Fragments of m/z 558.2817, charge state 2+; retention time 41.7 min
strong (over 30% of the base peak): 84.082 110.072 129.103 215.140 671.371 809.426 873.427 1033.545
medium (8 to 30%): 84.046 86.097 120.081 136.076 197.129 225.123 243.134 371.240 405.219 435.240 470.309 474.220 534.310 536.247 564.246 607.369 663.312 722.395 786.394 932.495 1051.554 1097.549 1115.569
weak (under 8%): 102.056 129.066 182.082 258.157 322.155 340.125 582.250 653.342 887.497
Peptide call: EISDHVLRM(+15.99)
Reliability: 99%
Chemical formula: C46H78N14O16S
Calculated mass: 1114.5441 Da
Error: +4.3 ppm
Share of listed intensity explained: 63%
Bond coverage: 6 of 8
Protein: DNA replication licensing factor MCM3 (MCM3, P25205)
Residues: 496-504
Measured neutral mass: 1114.549 Da
Fragment assignments:
mz,ion
322.155,y2 +RM(+15.99)
435.240,y3 +L
534.310,y4 +V
671.371,y5 +H
786.394,y6 +D
873.427,y7 +S
243.134,b2 +EI
582.250,b5 +SDH
258.157,y2-CH4SO
371.240,y3-CH4SO
470.309,y4-CH4SO
607.369,y5-CH4SO
722.395,y6-CH4SO
809.426,y7-CH4SO
225.123,b2-H2O
564.246,b5-H2O
663.312,b6-H2O
932.495,b8-H2O
102.056,a1
215.140,a2
340.125,internal-SDH
84.046,E-H2O immonium
86.097,L/I immonium
110.072,H immonium

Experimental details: The sample was prepared from Homo sapiens. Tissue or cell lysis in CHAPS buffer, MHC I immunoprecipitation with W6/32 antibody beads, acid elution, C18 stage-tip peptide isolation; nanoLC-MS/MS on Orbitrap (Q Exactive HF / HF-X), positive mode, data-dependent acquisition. Protease: none.